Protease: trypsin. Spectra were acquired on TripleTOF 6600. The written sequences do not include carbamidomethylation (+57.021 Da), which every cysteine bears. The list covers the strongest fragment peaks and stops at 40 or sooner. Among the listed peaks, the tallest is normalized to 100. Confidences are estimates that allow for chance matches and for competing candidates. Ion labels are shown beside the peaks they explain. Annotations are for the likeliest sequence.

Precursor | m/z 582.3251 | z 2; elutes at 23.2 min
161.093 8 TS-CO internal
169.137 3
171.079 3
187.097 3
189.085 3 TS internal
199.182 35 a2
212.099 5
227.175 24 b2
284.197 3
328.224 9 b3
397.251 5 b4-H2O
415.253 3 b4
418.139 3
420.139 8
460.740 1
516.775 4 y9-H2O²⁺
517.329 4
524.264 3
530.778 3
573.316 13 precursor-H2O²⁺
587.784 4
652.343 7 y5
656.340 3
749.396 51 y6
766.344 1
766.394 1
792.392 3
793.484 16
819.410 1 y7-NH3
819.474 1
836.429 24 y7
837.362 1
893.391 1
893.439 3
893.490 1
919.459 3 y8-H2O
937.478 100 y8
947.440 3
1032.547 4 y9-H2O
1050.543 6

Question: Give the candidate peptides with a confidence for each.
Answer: LLTSPNYVTR
Assignment confidence: firm